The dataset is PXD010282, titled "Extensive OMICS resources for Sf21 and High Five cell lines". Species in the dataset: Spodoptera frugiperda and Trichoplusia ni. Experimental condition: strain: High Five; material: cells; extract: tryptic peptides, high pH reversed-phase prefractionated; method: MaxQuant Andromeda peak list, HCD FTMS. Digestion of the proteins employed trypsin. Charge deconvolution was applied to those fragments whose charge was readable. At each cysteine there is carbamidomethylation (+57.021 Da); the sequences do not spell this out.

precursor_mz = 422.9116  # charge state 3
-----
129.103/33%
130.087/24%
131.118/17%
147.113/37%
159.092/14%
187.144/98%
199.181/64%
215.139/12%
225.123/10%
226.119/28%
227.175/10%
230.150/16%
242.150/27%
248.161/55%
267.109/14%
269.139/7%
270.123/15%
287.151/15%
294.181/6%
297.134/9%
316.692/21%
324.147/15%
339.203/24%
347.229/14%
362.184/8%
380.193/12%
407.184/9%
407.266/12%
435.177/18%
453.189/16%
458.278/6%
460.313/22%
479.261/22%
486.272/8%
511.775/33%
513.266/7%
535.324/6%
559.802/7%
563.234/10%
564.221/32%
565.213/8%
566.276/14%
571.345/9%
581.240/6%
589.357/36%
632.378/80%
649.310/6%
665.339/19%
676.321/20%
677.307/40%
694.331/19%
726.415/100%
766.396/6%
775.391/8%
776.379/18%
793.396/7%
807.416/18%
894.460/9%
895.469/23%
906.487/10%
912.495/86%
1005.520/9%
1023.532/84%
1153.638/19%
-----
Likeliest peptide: LLQWHELVTK [99%]
Mods: none | Chemical formula: C60H95N15O15 | Calculated monoisotopic mass: 1265.7132 Da | Error: -0.2 ppm | Intensity explained: 58% | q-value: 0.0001 | Species: Trichoplusia ni | Measured neutral mass: 1265.713 Da
Interpreted peaks:
y1 147.11
y2 248.16
y3 347.23
y4 460.31
y5 589.36
y6 726.42
y7 912.50
y9 1153.64
b2 227.18
b6 807.42
y1-18 129.10
y1-17 130.09
y2-18 230.15
y5-18 571.35
y7-17 895.47
y8-17 1023.53
y8-18^2 511.78
a2 199.18
internal LQ 242.15
internal HE 267.11
internal WH 324.15
internal HEL-18 362.18
internal HEL 380.19
internal WHE-18 435.18
internal WHE 453.19
internal HELV 479.26
internal WHEL 566.28
immonium W 159.09